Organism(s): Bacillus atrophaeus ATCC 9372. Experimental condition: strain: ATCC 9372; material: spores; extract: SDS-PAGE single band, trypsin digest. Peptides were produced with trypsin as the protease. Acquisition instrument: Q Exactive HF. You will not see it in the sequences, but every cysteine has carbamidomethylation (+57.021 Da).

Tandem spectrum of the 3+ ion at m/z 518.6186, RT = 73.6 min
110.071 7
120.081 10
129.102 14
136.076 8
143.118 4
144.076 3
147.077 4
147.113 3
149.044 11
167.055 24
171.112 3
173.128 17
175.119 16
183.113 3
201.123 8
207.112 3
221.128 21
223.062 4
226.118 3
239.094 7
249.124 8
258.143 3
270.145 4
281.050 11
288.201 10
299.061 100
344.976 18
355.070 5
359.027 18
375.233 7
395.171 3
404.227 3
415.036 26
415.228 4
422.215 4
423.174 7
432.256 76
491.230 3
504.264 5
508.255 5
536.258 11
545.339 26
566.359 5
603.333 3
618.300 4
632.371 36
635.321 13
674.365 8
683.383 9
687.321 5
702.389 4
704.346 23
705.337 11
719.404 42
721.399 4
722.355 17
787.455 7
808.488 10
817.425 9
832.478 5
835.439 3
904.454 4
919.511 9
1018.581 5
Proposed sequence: NGGGHIVSISSLGSIR, confident, 99%
Mods: none; Monoisotopic mass: 1552.8322 Da; Precursor error: +1.2 ppm; Share of listed intensity explained: 52%; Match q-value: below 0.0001; Protein: Enoyl-(Acyl carrier protein) reductase (BATR1942_01895, A0ABN3Z9M9); Residues: 131-146; Organism: Bacillus atrophaeus; Measured neutral mass: 1552.834 Da; Order taken from the database: N1-H5
Assigned peaks: 110.071 = immonium H, 143.118 = int. LG-28, 144.076 = a2, 171.112 = int. LG, 173.128 = int. SI-28, 175.119 = y1, 183.113 = int. SI-18, 201.123 = int. SI, 258.143 = int. SLG, 288.201 = y2, 375.233 = y3, 415.228 = y4-17, 423.174 = b5, 432.256 = y4, 536.258 = b6, 545.339 = y5, 618.300 = b7-17, 632.371 = y6, 635.321 = b7, 683.383 = y14-17(2+), 704.346 = b8-18, 705.337 = b8-17, 719.404 = y7, 722.355 = b8, 817.425 = b9-18, 832.478 = y8, 835.439 = b9, 904.454 = b10-18, 919.511 = y9, 1018.581 = y10